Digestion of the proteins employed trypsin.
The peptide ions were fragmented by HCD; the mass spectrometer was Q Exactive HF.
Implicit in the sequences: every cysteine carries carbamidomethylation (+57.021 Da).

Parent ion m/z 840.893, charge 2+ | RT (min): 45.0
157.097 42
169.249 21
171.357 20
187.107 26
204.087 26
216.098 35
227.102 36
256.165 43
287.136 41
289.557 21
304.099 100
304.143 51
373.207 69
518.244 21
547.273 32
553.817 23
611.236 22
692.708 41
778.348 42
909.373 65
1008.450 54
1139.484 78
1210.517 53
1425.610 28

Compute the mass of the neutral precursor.
Applying (m/z − 1.00728) × 2 yields 1679.771 Da.

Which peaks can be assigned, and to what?
373.207 y3
547.273 y5
778.348 y7
909.373 y8
1008.450 y9
1139.484 y10
1210.517 y11
1425.610 y13
157.097 b2
256.165 b3
187.107 int(VS)
216.098 int(SQ)
227.102 int(PE)
287.136 int(SQA)

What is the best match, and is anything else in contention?
GVVSQAMVMCASSPEK (confidence 0.99)

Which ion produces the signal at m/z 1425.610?
m/z 1425.610 is due to y13, that is, the last 13 residues (SQAMVMCASSPEK), charge 1+.

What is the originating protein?
Aminoacyl tRNA synthetase complex interacting multifunctional protein 1 (AIMP1, Q3ZBX5), residues 230 to 245.